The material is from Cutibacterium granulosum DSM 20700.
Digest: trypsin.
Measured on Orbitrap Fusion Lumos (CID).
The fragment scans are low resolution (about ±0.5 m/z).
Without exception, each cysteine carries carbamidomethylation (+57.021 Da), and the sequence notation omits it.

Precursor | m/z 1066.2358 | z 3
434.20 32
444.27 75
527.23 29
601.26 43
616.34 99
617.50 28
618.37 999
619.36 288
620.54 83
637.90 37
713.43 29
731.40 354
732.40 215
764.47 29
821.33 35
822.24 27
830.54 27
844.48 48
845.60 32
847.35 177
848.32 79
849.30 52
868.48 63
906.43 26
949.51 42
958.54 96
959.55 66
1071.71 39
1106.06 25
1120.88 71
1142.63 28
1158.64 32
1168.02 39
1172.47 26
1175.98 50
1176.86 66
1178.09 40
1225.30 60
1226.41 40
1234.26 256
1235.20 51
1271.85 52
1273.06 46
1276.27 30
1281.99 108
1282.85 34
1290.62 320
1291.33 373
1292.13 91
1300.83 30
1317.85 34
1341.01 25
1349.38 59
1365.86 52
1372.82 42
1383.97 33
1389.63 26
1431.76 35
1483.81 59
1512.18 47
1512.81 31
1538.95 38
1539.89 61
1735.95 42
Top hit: M(+15.99)WTRPSLSVLAIDATPVAEAINILPSVCR
Reliability: 0.90
Theoretical neutral mass: 3195.6784 Da; Error: +2.2 ppm; Bonds covered: 9 of 28; Measured neutral mass: 3195.686 Da; Stretches of unproven order: M1-T15, P16-A18, P25-S26, V27-R29
Explained peaks:
434.20 32 y_3
444.27 75 ?
527.23 29 ?
601.26 43 ?
616.34 99 ?
617.50 28 ?
618.37 999 y_5
619.36 288 y_5 isotope
620.54 83 ?
637.90 37 ?
713.43 29 y_6-H2O
731.40 354 y_6
732.40 215 y_6 isotope
764.47 29 ?
821.33 35 ?
822.24 27 ?
830.54 27 ?
844.48 48 y_7
845.60 32 y_7 isotope
847.35 177 y_16-H2O^2 or y_16-NH3^2
848.32 79 ?
849.30 52 ?
868.48 63 ?
906.43 26 ?
949.51 42 ?
958.54 96 y_8
959.55 66 y_8 isotope
1071.71 39 y_9
1106.06 25 ?
1120.88 71 ?
1142.63 28 y_10
1158.64 32 ?
1168.02 39 ?
1172.47 26 ?
1175.98 50 ?
1176.86 66 ?
1178.09 40 ?
1225.30 60 ?
1226.41 40 ?
1234.26 256 ?
1235.20 51 ?
1271.85 52 y_11
1273.06 46 ?
1276.27 30 ?
1281.99 108 ?
1282.85 34 ?
1290.62 320 b_24^2
1291.33 373 ?
1292.13 91 ?
1300.83 30 ?
1317.85 34 ?
1341.01 25 ?
1349.38 59 ?
1365.86 52 ?
1372.82 42 ?
1383.97 33 ?
1389.63 26 ?
1431.76 35 ?
1483.81 59 ?
1512.18 47 ?
1512.81 31 ?
1538.95 38 y_14
1539.89 61 b_14-H2O
1735.95 42 ?